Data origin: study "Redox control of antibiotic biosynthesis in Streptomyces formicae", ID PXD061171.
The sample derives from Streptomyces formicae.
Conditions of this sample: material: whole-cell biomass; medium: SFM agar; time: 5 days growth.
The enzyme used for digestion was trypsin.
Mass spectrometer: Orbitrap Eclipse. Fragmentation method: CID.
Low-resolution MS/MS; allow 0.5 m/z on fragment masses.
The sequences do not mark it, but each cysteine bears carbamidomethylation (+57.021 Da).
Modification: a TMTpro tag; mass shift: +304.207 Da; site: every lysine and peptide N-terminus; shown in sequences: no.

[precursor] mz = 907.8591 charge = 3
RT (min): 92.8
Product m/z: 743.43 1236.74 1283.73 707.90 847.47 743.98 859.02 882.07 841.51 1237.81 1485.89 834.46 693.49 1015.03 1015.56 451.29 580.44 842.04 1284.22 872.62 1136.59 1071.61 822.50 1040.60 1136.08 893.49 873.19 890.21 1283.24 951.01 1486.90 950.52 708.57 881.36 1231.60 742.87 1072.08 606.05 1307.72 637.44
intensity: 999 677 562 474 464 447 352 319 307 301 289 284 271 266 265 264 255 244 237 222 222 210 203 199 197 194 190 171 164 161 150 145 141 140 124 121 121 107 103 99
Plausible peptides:
1. DKVSTAGFAPVFAELEK | 0.99
Monoisotopic mass: 2720.5571 Da
Error: -0.6 ppm
Share of listed intensity explained: 53%
Bonds covered: 9 of 16
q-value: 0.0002
Source protein: Xylose isomerase-like TIM barrel domain-containing protein (KY5_6940, A0A291QK58)
Neutral mass: 2720.555 Da
What each peak is: 451.29 is y1, 580.44 is y2, 693.49 is y3, 822.50 is y4, 893.49 is y5, 1040.60 is y6, 1236.74 is y8, 1307.72 is y9, 606.05 is b6++, 707.90 is b8++, 1485.89 is b9, 743.43 is b9++, 841.51 is b11++, 951.01 is b13++, 1015.03 is b14++, 1071.61 is b15++, 1136.59 is b16++, 1237.81 is y8 M+1, 1486.90 is b9 M+1